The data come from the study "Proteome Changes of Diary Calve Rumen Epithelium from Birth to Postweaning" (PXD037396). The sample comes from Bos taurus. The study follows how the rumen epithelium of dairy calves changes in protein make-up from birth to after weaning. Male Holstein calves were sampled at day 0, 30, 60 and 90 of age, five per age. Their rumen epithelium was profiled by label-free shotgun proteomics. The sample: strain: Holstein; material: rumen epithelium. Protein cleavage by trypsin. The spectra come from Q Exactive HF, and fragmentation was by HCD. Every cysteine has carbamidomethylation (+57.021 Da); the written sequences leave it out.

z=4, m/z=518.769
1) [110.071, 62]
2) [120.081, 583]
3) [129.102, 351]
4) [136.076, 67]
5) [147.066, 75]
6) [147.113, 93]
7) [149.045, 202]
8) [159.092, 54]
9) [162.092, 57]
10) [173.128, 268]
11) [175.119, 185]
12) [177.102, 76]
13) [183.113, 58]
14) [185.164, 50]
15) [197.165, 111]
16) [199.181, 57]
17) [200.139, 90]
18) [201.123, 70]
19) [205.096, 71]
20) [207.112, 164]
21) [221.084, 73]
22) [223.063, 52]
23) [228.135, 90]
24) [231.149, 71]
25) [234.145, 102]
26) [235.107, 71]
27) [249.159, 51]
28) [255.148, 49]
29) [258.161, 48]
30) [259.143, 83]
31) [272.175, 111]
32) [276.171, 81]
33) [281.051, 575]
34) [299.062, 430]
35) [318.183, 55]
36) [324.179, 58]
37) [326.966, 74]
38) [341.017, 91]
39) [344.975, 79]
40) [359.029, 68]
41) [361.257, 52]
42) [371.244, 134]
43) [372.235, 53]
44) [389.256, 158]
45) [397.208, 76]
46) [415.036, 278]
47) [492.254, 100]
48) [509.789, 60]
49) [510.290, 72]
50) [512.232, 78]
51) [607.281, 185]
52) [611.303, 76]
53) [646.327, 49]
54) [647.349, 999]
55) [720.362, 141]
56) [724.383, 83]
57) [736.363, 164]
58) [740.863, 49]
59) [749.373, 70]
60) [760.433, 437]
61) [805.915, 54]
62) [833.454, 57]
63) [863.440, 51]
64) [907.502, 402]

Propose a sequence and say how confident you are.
{"FSLNLNTNHGHILVDYSK": 0.99}

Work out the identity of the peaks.
mz,ion
110.071,immonium H
120.081,immonium F
129.102,y1-H2O+
136.076,immonium Y
147.113,y1+
207.112,a2+
234.145,y2+
235.107,b2+
397.208,y3+
512.232,y4+
611.303,y5+
724.383,y6+
740.863,y13-NH3++
749.373,y13++
805.915,y14++
Looks chimeric with: KFLPLFDR (2+, m/z 518.30): y1+ 175.119, b2+ 276.171, b3+ 389.256, y5+ 647.349, y6+ 760.433, y7+ 907.502